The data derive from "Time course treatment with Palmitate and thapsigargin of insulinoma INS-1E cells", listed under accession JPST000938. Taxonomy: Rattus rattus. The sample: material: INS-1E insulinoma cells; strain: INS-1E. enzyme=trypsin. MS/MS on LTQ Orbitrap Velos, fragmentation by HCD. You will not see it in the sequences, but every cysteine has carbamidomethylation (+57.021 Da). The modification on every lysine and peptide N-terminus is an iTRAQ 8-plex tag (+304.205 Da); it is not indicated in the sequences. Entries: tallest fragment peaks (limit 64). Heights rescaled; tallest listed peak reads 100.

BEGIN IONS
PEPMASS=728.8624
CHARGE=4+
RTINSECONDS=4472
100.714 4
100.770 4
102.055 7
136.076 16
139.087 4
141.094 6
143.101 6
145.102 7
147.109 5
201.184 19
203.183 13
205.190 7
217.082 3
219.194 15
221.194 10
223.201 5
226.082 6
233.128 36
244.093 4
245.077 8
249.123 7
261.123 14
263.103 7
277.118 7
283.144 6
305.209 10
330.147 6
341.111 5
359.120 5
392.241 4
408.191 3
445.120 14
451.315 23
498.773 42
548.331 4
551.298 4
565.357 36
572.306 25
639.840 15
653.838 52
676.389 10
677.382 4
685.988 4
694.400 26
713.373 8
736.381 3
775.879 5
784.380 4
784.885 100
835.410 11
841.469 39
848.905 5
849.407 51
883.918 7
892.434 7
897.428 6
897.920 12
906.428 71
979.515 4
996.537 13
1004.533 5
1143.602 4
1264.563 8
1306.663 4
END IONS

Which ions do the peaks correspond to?
451.315: y1 | 565.357: y2 | 694.400: y3 | 841.469: y4 | 1004.533: y5 | 551.298: y6 2+ | 392.241: b1 | 996.537: b6 | 498.773: b6 2+ | 1143.602: b7 | 572.306: b7 2+ | 1306.663: b8 | 653.838: b8 2+ | 784.885: b10 2+ | 849.407: b11 2+ | 906.428: b12 2+ | 548.331: y2-NH3 | 676.389: y3-H2O | 979.515: b6-NH3 | 775.879: b10-H2O 2+ | 897.428: b12-H2O 2+ | 897.920: b12-NH3 2+ | 217.082: internal-DE-CO | 226.082: internal-EN-H2O | 233.128: internal-PY-CO | 244.093: internal-EN | 245.077: internal-DE | 249.123: internal-FE-CO | 261.123: internal-PY | 263.103: internal-DF | 277.118: internal-FE | 341.111: internal-DEN-H2O | 359.120: internal-DEN | 408.191: internal-PYF | 102.055: Imm-E | 136.076: Imm-Y | 305.209: intact tag | 677.382: y3-H2O isotope

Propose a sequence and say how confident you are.
SGYRIDFYFDENPYFENK, 99%

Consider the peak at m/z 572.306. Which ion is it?
At m/z 572.306: b7 2+, corresponding to the first 7 residues (SGYRIDF), charge 2+.

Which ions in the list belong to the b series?
b1, b6, b7, b8, b10, b11 and b12.